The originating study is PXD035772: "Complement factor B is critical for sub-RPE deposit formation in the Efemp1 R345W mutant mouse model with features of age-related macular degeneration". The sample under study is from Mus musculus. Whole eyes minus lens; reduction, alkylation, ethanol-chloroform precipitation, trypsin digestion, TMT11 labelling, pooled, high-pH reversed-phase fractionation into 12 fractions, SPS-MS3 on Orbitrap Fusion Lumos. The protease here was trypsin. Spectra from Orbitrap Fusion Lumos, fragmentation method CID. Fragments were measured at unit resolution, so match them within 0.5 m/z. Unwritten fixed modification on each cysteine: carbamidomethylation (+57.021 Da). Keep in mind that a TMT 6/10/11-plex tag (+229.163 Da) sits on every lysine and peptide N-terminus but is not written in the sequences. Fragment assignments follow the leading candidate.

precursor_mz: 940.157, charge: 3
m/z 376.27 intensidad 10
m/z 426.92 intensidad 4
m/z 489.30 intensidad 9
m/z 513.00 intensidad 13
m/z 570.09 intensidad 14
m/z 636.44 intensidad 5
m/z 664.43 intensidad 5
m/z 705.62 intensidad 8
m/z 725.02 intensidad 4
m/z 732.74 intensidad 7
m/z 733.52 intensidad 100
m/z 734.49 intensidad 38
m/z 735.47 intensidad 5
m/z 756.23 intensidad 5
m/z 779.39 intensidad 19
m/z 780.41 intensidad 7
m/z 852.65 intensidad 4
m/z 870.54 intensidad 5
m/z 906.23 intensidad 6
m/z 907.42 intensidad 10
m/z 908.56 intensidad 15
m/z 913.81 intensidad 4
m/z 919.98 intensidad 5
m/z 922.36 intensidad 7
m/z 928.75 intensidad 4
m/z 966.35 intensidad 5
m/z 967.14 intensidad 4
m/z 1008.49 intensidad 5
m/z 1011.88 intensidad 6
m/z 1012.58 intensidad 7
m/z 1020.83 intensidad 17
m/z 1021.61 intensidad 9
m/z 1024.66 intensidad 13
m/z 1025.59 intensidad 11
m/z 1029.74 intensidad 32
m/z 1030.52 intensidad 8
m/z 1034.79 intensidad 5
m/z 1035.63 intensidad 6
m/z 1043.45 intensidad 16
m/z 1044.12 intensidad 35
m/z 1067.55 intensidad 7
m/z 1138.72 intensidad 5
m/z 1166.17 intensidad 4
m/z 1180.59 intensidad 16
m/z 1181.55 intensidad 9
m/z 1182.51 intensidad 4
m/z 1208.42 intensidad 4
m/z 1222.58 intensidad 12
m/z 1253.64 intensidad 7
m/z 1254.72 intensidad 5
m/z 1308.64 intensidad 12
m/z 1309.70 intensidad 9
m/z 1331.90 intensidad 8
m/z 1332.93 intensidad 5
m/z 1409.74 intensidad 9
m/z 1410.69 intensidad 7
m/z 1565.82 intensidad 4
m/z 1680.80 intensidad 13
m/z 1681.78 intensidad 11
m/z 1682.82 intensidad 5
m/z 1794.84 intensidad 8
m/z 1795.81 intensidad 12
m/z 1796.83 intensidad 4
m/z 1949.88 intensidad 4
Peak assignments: y1 = 376.27 | y2 = 489.30 | y3 = 636.44 | y4 = 733.52 | y5 = 870.54 | y7 = 1024.66 | y7++ = 513.00 | y8 = 1138.72 | y8++ = 570.09 | y9 = 1253.64 | y16++ = 1020.83 | b4 = 664.43 | b5 = 779.39 | b6 = 907.42 | b7 = 1067.55 | b8 = 1180.59 | b9 = 1308.64 | b12 = 1565.82 | b13 = 1680.80 | b14 = 1794.84 | b17++ = 1043.45 | b20++ = 1222.58 | b11-H2O++ = 725.02 | y11++ or b10++ = 705.62 | y11 or b10 = 1409.74 | y4 13C = 734.49 | b5 13C = 780.41 | b8 13C = 1181.55 | y9 13C = 1254.72 | b9 13C = 1309.70 | b13 13C = 1681.78
Candidate: GYTLDQCIQTGVDNPGHPFIK, secure
Elemental formula: C120[13C]8H198N30[15N]2O37S
Calculated mass: 2817.4525 Da
Intensity explained: 62%
Bond coverage: 14 of 20
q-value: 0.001
Protein: Creatine kinase S-type, mitochondrial (Ckmt2, Q6P8J7)
Taxon: Mus musculus
Precursor neutral mass: 2817.449 Da
Peptide ends: one end was not made by the enzyme
Residues the ladder does not order: G1-L4, T10-V12, P15-G16